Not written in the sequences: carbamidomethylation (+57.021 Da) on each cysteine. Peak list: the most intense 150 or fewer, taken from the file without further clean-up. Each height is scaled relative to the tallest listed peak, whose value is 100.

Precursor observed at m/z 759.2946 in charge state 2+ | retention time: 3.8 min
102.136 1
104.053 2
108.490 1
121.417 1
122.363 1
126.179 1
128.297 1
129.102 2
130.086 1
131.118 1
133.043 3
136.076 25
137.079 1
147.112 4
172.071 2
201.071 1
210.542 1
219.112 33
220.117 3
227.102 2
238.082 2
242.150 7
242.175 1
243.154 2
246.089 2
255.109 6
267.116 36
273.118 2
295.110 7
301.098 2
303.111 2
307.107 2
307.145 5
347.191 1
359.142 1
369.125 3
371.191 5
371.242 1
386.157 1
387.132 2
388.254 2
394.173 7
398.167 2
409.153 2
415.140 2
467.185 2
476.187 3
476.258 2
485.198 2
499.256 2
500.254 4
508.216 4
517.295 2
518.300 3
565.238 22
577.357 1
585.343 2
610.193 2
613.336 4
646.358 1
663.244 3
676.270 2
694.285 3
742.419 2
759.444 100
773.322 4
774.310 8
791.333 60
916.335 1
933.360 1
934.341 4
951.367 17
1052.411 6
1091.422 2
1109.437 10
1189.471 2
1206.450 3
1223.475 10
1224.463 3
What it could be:
- YMNGTCPEGNSCK | 0.99
Precursor mass error: +0.1 ppm
Bond coverage: 11 of 12
Precursor neutral mass: 1516.575 Da
Residues the ladder does not order: Y1-M2
Matched peaks: 104.05 [imm M]; 129.10 [y1-H2O]; 130.09 [y1-NH3]; 133.04 [imm C(cam)]; 136.08 [imm Y]; 137.08 [imm Y isotope]; 147.11 [y1]; 172.07 [internal NG]; 227.10 [internal PE]; 246.09 [internal MN]; 255.11 [internal NGT-H2O]; 267.12 [a2]; 273.12 [internal NGT]; 295.11 [b2]; 303.11 [internal MNG]; 307.15 [y2]; 369.13 [internal CPE-H2O]; 387.13 [internal CPE]; 394.17 [y3]; 398.17 [internal PEGN]; 409.15 [b3]; 467.19 [y8-H2O²⁺]; 476.19 [y8²⁺]; 485.20 [internal PEGNS]; 508.22 [y4]; 565.24 [y5]; 676.27 [y6-H2O]; 694.29 [y6]; 773.32 [y7-H2O]; 774.31 [y7-NH3]; 791.33 [y7]; 933.36 [y8-H2O]; 934.34 [y8-NH3]; 951.37 [y8]; 1052.41 [y9]; 1091.42 [y10-H2O]; 1109.44 [y10]; 1206.45 [y11-NH3]; 1223.48 [y11]

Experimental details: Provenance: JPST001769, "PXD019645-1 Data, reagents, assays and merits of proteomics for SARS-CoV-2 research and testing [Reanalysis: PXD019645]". The proteins underwent trypsin digestion. Measured on Orbitrap Fusion Lumos.